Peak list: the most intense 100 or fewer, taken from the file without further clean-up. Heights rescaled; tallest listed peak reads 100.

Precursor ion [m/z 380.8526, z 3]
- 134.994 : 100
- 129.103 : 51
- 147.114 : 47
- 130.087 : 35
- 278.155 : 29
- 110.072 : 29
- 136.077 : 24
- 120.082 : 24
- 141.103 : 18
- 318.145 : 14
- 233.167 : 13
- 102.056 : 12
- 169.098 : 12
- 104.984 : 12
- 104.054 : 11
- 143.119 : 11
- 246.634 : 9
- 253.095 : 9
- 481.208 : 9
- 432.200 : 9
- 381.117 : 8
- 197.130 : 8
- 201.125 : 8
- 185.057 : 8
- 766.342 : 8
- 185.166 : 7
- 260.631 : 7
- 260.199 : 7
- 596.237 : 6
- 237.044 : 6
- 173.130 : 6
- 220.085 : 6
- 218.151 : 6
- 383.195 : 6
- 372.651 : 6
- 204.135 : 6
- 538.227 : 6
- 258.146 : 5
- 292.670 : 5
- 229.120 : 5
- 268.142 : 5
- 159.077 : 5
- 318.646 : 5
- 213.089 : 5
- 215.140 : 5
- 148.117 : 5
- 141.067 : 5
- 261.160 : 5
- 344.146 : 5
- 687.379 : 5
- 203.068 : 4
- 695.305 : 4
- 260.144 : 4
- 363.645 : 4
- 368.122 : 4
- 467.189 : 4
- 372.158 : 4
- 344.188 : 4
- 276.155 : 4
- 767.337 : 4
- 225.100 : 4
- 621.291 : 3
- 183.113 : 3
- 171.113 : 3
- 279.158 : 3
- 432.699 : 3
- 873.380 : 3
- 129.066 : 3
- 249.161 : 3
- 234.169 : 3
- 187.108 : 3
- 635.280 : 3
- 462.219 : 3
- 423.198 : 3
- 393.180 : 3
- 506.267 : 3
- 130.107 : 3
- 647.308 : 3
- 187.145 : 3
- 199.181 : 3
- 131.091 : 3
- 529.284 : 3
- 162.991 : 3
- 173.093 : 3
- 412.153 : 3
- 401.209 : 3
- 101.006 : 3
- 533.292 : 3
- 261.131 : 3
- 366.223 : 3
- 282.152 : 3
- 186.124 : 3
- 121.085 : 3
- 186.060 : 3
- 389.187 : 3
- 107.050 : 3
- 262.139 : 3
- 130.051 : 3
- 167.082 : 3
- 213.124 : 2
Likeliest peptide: PAVDHDIDMK
ID confidence: 99%
Close rivals: n/a
Mods: none
Formula: C48H77N13O17S
Monoisotopic mass: 1139.5281 Da
Protein: MORC family CW-type zinc finger protein 3 (MORC3, Q14149)
Location: 588-597
Organism: Homo sapiens
Residues whose order the peaks leave open: P1-A2
Peak annotations:
- 147.114: y1
- 278.155: y2
- 393.180: y3
- 506.267: y4
- 621.291: y5
- 873.380: y7
- 169.098: b2
- 383.195: b4
- 260.631: b5++
- 635.280: b6
- 318.145: b6++
- 432.200: b8++
- 129.103: y1-H2O
- 130.087: y1-NH3
- 260.144: y2-H2O
- 423.198: b8-H2O++
- 141.103: a2
- 344.146: internal-DID
- 368.122: internal-DHD
- 467.189: internal-VDHD
- 481.208: internal-DHDI
- 104.054: imm M
- 110.072: imm H
- 130.107: y1-H2O iso1
- 131.091: y1-NH3 iso1
- 148.117: y1 iso1
- 261.131: b5++ iso1
- 279.158: y2 iso1
- 318.646: b6++ iso1
- 432.699: b8++ iso1

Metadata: This sample is of Homo sapiens origin. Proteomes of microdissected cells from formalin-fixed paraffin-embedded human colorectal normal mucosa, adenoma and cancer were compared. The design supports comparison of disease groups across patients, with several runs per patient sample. Recorded for this sample: material: colorectal tissue, microdissected cells (FFPE); clinical group: adenoma. Digestion protease: trypsin. Tandem mass spectra were obtained by HCD.